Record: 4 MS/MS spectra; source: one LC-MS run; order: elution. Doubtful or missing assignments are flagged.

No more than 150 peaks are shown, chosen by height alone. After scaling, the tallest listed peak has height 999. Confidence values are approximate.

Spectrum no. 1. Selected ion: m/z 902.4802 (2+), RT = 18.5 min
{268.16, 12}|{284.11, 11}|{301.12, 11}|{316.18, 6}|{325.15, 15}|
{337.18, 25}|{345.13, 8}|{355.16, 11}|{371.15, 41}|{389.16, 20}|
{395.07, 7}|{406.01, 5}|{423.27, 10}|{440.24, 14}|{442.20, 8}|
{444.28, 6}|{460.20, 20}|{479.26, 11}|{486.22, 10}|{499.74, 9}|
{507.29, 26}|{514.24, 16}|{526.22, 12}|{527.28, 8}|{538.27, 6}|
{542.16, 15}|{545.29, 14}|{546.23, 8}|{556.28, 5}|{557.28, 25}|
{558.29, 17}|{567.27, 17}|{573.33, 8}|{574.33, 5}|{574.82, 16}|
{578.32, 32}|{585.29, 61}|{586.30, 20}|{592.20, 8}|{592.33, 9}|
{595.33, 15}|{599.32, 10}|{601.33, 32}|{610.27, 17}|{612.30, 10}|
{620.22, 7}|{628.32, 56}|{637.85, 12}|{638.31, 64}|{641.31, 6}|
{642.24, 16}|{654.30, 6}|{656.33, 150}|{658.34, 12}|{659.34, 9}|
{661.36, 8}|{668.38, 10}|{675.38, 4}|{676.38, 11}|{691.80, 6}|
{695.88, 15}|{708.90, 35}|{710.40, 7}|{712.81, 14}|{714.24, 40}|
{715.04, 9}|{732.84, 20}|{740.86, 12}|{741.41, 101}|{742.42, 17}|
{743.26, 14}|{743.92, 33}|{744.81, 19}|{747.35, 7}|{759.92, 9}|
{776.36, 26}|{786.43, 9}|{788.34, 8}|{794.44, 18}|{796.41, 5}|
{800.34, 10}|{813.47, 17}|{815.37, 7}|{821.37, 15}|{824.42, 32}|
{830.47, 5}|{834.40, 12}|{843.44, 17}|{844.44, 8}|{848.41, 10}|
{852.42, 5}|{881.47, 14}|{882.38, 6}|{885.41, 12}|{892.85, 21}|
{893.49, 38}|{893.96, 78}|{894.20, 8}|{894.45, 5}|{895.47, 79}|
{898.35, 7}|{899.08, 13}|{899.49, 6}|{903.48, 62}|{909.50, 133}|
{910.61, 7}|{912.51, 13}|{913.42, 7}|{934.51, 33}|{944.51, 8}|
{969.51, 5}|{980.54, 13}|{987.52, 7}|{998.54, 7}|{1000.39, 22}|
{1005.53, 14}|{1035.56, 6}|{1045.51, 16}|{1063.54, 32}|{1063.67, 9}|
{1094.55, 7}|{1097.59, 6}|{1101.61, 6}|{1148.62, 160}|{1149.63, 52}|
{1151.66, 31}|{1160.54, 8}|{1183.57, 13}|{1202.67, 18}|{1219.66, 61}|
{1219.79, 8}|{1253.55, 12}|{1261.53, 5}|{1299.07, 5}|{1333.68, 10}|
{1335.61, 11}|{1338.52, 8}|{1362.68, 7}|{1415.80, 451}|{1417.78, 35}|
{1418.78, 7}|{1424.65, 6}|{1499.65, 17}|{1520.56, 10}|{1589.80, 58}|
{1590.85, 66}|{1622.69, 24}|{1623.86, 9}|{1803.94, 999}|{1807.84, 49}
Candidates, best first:
#1 SETAPVAPAAPAPAEKTPV [almost certain]
Precursor mass error: +2.4 ppm
Neutral mass: 1802.946 Da
Assigned peaks: 316.18 is y3+, 371.15 is b4-H2O+, 389.16 is b4+, 444.28 is y4+, 486.22 is b5+, 507.29 is internal-PVAPAA, 527.28 is internal-PAEKT, 567.27 is b6-H2O+, 573.33 is y5+, 574.33 is y5+ isotope, 574.82 is y12++, 585.29 is b6+, 601.33 is y13-H2O++, 638.31 is b7-H2O+, 656.33 is b7+, 741.41 is y7+, 742.42 is y7+ isotope, 743.92 is y16++, 794.44 is y17++, 824.42 is b9+, 893.96 is precursor-NH3++, 894.45 is precursor-NH3++ isotope, 895.47 is b10+, 909.50 is y9+, 980.54 is y10+, 1045.51 is b12-H2O+, 1063.54 is b12+, 1148.62 is y12+, 1149.63 is y12+ isotope, 1219.66 is y13+, 1415.80 is y15+, 1589.80 is b17+, 1803.94 is precursor+

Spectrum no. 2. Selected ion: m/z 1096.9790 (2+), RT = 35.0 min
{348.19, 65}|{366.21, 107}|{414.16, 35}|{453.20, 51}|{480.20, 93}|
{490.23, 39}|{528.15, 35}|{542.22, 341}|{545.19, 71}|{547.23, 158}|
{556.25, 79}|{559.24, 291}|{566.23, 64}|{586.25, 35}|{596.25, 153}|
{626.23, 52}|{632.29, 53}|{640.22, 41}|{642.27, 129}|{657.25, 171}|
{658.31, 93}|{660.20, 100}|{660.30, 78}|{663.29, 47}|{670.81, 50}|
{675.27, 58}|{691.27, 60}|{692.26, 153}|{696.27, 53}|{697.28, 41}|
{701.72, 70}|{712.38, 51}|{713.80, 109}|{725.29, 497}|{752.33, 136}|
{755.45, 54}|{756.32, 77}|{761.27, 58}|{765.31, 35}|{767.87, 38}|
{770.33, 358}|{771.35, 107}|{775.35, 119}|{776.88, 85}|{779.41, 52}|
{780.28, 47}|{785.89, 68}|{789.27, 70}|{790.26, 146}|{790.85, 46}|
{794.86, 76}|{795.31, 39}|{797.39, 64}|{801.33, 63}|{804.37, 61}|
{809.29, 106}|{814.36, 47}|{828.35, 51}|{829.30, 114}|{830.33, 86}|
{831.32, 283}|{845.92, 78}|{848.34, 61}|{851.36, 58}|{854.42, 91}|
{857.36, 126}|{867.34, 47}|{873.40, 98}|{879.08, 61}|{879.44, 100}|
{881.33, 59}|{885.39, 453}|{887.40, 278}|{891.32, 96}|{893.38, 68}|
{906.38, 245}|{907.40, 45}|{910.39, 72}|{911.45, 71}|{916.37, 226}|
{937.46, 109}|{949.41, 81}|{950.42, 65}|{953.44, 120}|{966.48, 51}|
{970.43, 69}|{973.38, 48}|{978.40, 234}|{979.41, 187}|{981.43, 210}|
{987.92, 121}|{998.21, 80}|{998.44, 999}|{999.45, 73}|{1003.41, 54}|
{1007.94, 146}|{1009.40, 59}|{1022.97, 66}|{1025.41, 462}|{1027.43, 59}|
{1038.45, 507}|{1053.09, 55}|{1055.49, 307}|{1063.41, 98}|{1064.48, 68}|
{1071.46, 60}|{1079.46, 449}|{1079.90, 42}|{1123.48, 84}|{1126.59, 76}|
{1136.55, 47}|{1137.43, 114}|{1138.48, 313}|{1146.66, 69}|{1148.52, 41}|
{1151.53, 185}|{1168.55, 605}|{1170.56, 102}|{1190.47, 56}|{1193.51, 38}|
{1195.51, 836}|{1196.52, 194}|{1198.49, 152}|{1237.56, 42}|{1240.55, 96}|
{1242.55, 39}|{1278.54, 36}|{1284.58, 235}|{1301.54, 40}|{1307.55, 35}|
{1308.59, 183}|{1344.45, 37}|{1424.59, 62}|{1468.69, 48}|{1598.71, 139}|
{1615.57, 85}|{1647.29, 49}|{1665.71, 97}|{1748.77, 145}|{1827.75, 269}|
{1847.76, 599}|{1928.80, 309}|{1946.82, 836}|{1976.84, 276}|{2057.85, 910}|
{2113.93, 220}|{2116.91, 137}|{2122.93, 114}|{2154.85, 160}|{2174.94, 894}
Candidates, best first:
#1 N(+0.98)LPSDNQDLGLDGQEDDFTV [about even]
#2 NLPSDN(+0.98)QDLGLDGQEDDFTV [less likely]
These differ only in where the modification sits.
Taxon: Sus scrofa
Neutral mass: 2191.943 Da
Assigned peaks under the best match: 348.19 is y3-H2O+, 366.21 is y3+, 542.22 is internal-PSDNQ, 596.25 is y5+, 642.27 is b6+, 657.25 is internal-PSDNQD, 725.29 is y6+, 752.33 is b7-H2O+, 770.33 is b7+, 867.34 is b8-H2O+, 910.39 is y8+, 981.43 is b9-NH3+, 998.44 is b9+, 999.45 is b9+ isotope, 1025.41 is y9+, 1038.45 is b10-NH3+, 1138.48 is y10+, 1151.53 is b11-NH3+, 1168.55 is b11+, 1195.51 is y11+, 1196.52 is y11+ isotope, 1308.59 is y12+, 1665.71 is y15+, 1827.75 is b17+, 1946.82 is y18-H2O+, 2057.85 is b19-H2O+

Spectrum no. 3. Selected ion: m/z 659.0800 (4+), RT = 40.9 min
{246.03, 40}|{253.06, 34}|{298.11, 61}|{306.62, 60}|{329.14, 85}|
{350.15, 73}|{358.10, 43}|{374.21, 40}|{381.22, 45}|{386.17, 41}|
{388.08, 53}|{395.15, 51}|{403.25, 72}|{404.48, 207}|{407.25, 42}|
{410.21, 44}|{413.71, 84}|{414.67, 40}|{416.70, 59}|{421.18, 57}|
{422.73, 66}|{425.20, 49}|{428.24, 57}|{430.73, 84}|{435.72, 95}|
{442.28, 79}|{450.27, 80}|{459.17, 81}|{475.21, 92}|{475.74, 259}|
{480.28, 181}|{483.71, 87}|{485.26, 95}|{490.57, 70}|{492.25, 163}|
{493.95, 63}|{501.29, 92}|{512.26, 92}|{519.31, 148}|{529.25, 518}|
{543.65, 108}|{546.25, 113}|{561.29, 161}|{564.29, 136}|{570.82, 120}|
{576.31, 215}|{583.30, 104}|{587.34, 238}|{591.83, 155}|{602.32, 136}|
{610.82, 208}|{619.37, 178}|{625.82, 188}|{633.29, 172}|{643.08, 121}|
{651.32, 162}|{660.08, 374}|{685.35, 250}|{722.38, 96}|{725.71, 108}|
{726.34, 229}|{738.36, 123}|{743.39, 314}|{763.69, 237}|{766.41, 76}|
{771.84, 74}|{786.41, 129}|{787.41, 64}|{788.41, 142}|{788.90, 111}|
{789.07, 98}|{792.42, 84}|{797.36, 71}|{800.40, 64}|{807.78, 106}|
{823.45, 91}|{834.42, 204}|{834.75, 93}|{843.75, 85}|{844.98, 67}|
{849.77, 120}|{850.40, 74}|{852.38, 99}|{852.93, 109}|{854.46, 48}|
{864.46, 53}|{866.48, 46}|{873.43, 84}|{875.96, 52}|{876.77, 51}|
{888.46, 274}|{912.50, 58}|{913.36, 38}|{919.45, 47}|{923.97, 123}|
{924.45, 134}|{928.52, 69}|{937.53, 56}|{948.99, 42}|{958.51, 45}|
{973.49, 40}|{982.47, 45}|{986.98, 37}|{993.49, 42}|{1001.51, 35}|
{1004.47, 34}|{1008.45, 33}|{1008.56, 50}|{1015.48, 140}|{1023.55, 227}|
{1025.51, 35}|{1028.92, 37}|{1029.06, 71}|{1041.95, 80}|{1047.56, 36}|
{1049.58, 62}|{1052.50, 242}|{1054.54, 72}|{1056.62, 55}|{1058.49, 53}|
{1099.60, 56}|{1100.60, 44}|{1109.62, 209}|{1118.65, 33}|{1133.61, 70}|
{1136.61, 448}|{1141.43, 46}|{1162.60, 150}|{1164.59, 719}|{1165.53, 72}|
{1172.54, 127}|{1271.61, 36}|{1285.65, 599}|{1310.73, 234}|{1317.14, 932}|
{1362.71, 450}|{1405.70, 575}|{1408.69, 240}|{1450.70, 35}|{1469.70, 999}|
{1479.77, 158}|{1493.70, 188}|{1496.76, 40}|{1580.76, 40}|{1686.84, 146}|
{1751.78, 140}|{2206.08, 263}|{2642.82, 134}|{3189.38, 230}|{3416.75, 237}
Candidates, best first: no confident match
Neutral mass: 2632.291 Da

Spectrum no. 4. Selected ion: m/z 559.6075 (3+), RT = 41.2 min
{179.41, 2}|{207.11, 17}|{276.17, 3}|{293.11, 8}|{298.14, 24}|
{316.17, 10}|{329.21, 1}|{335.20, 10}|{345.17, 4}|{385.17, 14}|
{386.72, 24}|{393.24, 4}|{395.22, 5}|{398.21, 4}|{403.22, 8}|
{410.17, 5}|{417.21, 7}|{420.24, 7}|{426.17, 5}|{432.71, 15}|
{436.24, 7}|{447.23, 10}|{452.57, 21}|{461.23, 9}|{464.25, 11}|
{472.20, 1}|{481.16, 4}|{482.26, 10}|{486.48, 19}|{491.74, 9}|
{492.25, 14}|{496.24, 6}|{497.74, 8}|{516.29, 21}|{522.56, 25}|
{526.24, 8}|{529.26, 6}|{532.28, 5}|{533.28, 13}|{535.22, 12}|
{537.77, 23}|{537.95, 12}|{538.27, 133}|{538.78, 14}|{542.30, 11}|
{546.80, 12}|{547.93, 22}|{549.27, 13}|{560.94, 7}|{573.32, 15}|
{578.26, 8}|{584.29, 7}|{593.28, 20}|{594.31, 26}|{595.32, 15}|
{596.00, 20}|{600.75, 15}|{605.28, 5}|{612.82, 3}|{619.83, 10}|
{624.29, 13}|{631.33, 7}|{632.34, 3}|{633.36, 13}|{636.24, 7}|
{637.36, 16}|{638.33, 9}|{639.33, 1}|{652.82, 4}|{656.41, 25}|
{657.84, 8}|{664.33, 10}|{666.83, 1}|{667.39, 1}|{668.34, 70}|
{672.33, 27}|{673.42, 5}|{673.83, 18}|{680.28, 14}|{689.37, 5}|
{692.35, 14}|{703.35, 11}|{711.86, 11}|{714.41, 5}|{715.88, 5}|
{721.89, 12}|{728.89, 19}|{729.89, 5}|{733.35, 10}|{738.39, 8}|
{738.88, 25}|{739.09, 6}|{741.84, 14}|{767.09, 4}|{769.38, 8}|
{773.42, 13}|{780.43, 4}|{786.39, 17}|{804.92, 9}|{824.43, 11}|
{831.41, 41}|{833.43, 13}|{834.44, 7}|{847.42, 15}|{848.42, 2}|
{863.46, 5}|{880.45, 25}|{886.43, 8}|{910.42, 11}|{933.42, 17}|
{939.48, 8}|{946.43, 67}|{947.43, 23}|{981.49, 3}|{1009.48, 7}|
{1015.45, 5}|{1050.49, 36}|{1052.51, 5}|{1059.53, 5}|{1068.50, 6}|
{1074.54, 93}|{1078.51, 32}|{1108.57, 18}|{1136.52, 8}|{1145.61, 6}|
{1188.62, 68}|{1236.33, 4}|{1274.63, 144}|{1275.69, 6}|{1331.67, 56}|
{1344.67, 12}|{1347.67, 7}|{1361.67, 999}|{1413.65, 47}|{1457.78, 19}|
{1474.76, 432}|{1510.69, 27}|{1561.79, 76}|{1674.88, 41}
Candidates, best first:
#1 DSISSLKDYWSTFK [almost certain]
Precursor mass error: -5.2 ppm
Taxon: Sus scrofa
Neutral mass: 1675.801 Da
Assigned peaks: 276.17 is y2-H2O+, 298.14 is b3-H2O+, 385.17 is b4-H2O+, 464.25 is y4-H2O+, 472.20 is b5-H2O+, 482.26 is y4+, 496.24 is b9-H2O++, 529.26 is y8-NH3++, 537.77 is y8++, 593.28 is internal-KDYW, 594.31 is y9++, 668.34 is y5+, 672.33 is y11-H2O++, 728.89 is y12-H2O++, 831.41 is y6+, 946.43 is y7+, 947.43 is y7+ isotope, 981.49 is a9+, 1009.48 is b9+, 1074.54 is y8+, 1274.63 is y10+, 1344.67 is y11-NH3+, 1361.67 is y11+, 1474.76 is y12+, 1561.79 is y13+

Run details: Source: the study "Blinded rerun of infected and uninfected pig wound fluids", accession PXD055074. Source organism: Sus scrofa domesticus. Conditions of this sample: material: wound fluid from dressing; time: 24 hours post infection (day 1); extract: endogenous peptides (30 kDa filtrate). Proteins were cut into peptides with trypsin. MS used: timsTOF HT.